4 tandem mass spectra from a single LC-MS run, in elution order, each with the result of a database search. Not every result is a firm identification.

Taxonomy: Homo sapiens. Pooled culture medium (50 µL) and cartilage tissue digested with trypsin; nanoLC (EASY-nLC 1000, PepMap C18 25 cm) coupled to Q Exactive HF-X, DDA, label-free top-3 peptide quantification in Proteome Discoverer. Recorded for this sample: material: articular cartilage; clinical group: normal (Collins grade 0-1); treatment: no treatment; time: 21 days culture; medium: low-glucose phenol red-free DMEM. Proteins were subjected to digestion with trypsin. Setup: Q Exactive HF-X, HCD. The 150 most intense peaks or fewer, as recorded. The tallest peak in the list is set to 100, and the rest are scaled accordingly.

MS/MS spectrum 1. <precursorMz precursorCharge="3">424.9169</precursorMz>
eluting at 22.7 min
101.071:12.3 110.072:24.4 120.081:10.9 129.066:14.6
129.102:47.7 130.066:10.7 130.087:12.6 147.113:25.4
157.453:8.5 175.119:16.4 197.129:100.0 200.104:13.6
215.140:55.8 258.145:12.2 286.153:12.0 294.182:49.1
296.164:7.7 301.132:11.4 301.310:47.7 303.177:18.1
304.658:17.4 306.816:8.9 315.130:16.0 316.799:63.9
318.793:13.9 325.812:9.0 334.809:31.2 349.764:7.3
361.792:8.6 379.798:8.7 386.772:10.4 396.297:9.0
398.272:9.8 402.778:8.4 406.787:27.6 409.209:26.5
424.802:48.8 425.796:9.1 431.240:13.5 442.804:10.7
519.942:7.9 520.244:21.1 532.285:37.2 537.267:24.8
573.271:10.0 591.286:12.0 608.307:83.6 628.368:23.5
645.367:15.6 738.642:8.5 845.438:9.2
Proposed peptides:
#1 KEVTGIITQGAR (highly likely, 90%)
Mods: none
Share of listed intensity explained: 14%
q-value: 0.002
Neutral mass: 1271.729 Da
Order taken from the database: K1-E2, V3-I6, G10-A11
Labelled peaks: 532.29 = y5; 628.37 = b6; 303.18 = y3; 175.12 = y1; 645.37 = y6; 431.24 = y4; 101.07 = Q immonium; 258.15 = b2; 286.15 = y3-NH3

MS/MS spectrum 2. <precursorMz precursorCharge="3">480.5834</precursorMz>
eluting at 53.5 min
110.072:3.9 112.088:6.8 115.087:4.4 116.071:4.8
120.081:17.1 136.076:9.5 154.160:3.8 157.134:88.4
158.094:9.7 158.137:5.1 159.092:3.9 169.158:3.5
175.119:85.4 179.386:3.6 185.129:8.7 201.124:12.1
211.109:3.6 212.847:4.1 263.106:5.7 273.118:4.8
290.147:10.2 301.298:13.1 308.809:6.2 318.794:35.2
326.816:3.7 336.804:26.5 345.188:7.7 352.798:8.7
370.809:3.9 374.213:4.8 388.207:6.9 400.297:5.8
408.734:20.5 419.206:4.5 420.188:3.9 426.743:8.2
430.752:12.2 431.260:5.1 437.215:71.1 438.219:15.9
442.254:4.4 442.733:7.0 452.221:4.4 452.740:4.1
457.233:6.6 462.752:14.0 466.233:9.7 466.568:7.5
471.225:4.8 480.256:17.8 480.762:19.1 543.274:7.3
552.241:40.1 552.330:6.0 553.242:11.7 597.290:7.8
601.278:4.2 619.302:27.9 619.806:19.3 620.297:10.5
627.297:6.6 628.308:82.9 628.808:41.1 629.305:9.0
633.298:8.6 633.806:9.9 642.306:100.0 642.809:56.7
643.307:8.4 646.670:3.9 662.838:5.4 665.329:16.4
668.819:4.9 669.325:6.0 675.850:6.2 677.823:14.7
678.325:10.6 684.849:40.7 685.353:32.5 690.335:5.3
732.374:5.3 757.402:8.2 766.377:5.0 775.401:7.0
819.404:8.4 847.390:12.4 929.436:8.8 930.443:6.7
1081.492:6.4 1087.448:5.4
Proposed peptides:
#1 AIST[-18.0106]RYTLDFDR (about even, 55%)
#2 AIS[-18.0106]TRYTLDFDR (less likely, 30%)
These differ only in where the modification sits.
Neutral mass: 1438.728 Da
Labelled peaks (first sequence): 157.13 = a2; 175.12 = y1; 628.31 = y10++; 437.22 = y3; 628.81 = y10++ 13C; 684.85 = y11++; 552.24 = y4; 685.35 = y11++ 13C; 619.30 = y10-H2O++; 619.81 = y10-H2O++ 13C; 120.08 = F immonium; 665.33 = y5; 438.22 = y3 13C; 201.12 = internal IS; 553.24 = y4 13C; 290.15 = y2; 158.09 = y1-NH3; 136.08 = Y immonium; 629.31 = y10++ 13C2; 929.44 = y7; 185.13 = b2; 757.40 = b7-H2O; 543.27 = y8++; 388.21 = b7++; 112.09 = R-NH3 immonium; 930.44 = y7 13C; 675.85 = y11-H2O++; 263.11 = internal DF; 158.14 = a2 13C; 766.38 = y6; 273.12 = y2-NH3; 419.21 = y3-H2O; 420.19 = y3-NH3

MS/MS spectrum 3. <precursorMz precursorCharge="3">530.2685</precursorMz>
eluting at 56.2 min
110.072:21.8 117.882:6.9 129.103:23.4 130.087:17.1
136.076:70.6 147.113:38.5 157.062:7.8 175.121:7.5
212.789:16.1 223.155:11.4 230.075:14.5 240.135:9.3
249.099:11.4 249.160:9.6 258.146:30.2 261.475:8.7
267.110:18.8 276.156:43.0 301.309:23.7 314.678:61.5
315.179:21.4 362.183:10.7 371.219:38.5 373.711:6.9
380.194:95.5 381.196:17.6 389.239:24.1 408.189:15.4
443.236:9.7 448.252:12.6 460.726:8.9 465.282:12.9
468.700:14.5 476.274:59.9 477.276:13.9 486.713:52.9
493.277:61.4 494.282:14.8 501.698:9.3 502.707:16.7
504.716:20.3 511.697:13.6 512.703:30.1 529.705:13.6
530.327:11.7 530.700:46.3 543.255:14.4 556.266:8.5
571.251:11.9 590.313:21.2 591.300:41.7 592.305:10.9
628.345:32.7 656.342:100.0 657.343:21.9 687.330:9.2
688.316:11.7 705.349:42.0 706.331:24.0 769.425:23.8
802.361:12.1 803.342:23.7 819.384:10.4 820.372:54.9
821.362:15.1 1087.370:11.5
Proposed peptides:
#1 LEHLYLN[+0.9840]NN[+0.9840]SIEK (about even, 55%)
#2 LEHLYLNN[+0.9840]N[+0.9840]SIEK (less likely, 35%)
#3 LEHLYLN[+0.9840]N[+0.9840]NSIEK (less likely, 10%)
These differ only in where the modification sits.
Neutral mass: 1587.784 Da
Labelled peaks (first sequence): 656.34 = b5; 380.19 = b3; 136.08 = Y immonium; 493.28 = b4; 476.27 = y4; 820.37 = y7; 276.16 = y2; 705.35 = y6; 591.30 = y5; 147.11 = y1; 628.35 = a5; 258.15 = y2-H2O; 389.24 = y3; 769.43 = b6; 803.34 = y7-NH3; 129.10 = y1-H2O; 657.34 = b5 13C; 110.07 = H immonium; 267.11 = internal EH; 381.20 = b3 13C; 130.09 = y1-NH3; 494.28 = b4 13C; 230.08 = internal N[+0.9840]N; 543.26 = internal EHLY; 477.28 = y4 13C; 465.28 = a4; 802.36 = y7-H2O; 688.32 = y6-NH3; 249.10 = internal EH-H2O; 592.31 = y5 13C; 362.18 = b3-H2O; 687.33 = y6-H2O

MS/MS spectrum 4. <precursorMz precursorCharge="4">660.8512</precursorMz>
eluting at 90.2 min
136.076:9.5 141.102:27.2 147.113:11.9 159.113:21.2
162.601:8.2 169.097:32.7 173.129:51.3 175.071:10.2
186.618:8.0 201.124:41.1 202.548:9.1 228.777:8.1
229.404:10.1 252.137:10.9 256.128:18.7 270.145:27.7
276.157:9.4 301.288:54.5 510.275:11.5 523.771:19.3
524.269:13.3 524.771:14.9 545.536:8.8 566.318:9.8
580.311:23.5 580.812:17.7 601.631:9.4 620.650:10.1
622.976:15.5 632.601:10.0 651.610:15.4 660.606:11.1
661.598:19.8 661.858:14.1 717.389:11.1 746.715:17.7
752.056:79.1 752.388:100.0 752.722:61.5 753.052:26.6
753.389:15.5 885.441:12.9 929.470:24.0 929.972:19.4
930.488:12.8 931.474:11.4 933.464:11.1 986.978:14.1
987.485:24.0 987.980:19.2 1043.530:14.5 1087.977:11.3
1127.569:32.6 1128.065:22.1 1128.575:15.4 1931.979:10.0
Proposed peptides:
#1 ISSVPAIN[+0.9840]N[+0.9840]RLEHLYLNNNSIEK (about even, 60%)
#2 something else (about even, 40%)
Neutral mass: 2639.376 Da
Labelled peaks: 752.39 = y19+++ 13C; 752.06 = y19+++; 752.72 = y19+++ 13C2; 173.13 = a2; 201.12 = b2; 169.10 = internal PA; 1127.57 = y19++; 270.15 = b3-H2O; 141.10 = internal PA-CO; 753.05 = y19+++ 13C3; 987.49 = y16++ 13C; 929.47 = y15++; 1128.07 = y19++ 13C; 929.97 = y15++ 13C; 987.98 = y16++ 13C2; 1128.58 = y19++ 13C2; 1043.53 = y17++; 986.98 = y16++; 147.11 = y1; 931.47 = y8; 175.07 = internal SS; 136.08 = Y immonium; 276.16 = y2